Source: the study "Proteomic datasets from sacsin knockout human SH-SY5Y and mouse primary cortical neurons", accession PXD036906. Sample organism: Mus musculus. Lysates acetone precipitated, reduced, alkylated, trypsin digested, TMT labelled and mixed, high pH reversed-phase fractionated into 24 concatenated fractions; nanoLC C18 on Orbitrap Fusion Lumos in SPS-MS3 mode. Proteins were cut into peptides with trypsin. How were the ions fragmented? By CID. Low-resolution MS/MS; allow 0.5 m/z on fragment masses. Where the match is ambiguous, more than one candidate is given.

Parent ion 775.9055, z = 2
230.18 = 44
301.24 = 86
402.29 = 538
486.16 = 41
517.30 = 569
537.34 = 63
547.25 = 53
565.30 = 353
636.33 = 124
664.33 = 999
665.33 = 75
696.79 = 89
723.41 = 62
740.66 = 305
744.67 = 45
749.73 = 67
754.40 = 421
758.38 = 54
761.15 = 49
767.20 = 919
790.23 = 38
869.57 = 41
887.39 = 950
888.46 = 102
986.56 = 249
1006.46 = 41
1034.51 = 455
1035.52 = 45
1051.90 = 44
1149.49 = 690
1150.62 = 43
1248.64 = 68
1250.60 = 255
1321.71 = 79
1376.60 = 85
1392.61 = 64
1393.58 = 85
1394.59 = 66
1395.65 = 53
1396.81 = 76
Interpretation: [+229.1629]-ATYVPSADDVQR
Probability correct: 0.99
Runners-up: n/a
Modifications: a TMT 6/10/11-plex tag on the N-terminus | Elemental formula: C64[13C]4H108N17[15N]O23 | Mass error: +1.6 ppm | Matched intensity: 80% | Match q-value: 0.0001 | Protein match: Adhesion G protein-coupled receptor B2 (Adgrb2, Q8CGM1) | Measured neutral mass: 1549.796 Da | Residues the ladder does not order: S6-D8, D9-V10
Ion assignments: 517.30: y4, 790.23: y7, 887.39: y8, 986.56: y9, 1149.49: y10, 1250.60: y11, 301.24: b1, 565.30: b3, 664.33: b4, 1034.51: b8, 1248.64: b10, 1376.60: b11, 547.25: b3-H2O, 537.34: a3, 636.33: a4, 1006.46: a8, 402.29: y3 or b2, 767.20: parent-H2O++, 665.33: b4 isotope, 888.46: y8 isotope, 1035.52: b8 isotope, 1150.62: y10 isotope